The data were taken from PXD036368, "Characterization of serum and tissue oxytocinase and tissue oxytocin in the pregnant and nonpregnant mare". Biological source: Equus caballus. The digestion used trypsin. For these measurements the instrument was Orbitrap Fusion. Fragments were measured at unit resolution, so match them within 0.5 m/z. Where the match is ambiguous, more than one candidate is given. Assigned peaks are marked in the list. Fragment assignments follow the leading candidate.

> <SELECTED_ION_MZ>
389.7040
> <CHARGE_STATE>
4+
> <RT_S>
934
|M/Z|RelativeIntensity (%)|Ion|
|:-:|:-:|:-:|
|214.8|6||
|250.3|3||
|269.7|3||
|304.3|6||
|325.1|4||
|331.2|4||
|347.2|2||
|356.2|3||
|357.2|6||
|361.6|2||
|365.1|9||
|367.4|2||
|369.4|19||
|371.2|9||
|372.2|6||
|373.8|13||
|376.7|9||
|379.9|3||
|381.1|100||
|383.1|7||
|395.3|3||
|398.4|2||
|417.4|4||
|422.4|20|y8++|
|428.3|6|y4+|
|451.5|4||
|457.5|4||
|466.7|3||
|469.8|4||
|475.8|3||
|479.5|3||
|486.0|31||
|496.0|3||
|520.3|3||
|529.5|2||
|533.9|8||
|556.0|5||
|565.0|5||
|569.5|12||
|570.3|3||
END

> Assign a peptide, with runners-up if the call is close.
WHELM[Oxidation]TDKAPALK
Conf.: 0.95
Other candidates: none close

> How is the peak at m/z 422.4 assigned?
The peak at m/z 422.4 belongs to y8++, i.e. the last 8 residues (TDKAPALK), charge 2+.